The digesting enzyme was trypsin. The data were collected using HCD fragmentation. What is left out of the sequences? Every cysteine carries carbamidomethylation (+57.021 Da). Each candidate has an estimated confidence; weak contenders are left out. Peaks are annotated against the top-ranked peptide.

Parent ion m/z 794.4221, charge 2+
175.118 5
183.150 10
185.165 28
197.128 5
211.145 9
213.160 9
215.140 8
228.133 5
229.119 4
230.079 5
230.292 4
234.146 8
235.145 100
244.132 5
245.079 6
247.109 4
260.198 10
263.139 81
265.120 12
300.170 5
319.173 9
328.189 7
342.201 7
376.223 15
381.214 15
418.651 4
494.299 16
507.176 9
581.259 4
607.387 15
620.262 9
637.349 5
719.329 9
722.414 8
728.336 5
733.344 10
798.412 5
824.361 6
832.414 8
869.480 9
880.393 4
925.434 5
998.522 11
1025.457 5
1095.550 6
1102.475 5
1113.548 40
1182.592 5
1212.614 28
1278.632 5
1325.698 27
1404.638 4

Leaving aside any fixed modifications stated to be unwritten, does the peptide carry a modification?
Nope.

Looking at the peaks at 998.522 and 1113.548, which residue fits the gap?
The gap amounts to 115.026; the matching residue is aspartate (D) at residue mass 115.027.

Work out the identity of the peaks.
234.146,y2 +SK
381.214,y3 +F
494.299,y4 +L
607.387,y5 +L
722.414,y6 +D
869.480,y7 +F
998.522,y8 +E
1113.548,y9 +D
1212.614,y10 +V
1325.698,y11 +I
263.139,b2 +YV
376.223,b3 +I
1095.550,y9-H2O
235.145,a2
185.165,int. VI-CO
213.160,int. VI
229.119,int. DL
245.079,int. DE
328.189,int. IVD
342.201,int. DLL
507.176,int. DEFD

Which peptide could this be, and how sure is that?
YVIVDEFDLLFSK
Estimated confidence: confident

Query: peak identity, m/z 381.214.
m/z 381.214: y3, the last 3 residues (FSK), charge 1+.

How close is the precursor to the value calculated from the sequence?
The error is +4.1 ppm, given a calculated m/z of 794.4189.